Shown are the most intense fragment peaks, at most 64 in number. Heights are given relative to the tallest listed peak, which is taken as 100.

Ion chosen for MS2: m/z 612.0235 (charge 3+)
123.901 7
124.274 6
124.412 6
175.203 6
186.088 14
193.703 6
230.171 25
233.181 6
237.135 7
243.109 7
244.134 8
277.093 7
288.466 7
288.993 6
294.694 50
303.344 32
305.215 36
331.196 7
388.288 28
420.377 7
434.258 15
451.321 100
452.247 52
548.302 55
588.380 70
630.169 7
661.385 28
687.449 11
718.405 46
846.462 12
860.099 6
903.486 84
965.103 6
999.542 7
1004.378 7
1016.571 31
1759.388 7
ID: [TMTpro]-ENLGQGIMVHK[TMTpro]
Confidence: secure
Competing matches: -
Mods: a TMTpro tag on the N-terminus and a TMTpro tag on K11
Formula: C68[13C]14H138N18[15N]4O22S
Monoisotopic mass: 1833.0428 Da
Mass error: +3.2 ppm
Share of listed intensity explained: 70%
Bond coverage: 10 of 10
Protein: Epoxide hydrolase 1 (Ephx1, P07687)
Protein positions: 376-386
Protein's organism: Rattus norvegicus
Measured neutral mass: 1833.049 Da
Residues the ladder does not order: none
Peak labels:
m/z 451.321: y1
m/z 588.380: y2
m/z 294.694: y2^2
m/z 687.449: y3
m/z 434.258: b1
m/z 548.302: b2
m/z 661.385: b3
m/z 718.405: b4
m/z 846.462: b5
m/z 903.486: b6
m/z 1016.571: b7
m/z 999.542: b7-17
m/z 186.088: internal-GQ
m/z 237.135: internal-VH
m/z 243.109: internal-GQG
m/z 305.215: intact tag

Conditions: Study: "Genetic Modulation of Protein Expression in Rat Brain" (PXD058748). This sample is of Rattus norvegicus origin. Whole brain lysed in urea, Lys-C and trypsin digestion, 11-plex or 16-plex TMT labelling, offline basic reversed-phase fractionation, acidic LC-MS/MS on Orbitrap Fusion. Sample details: material: whole brain. Protein digestion was performed with trypsin. Instrument used: Orbitrap Fusion. Fragmentation used: HCD.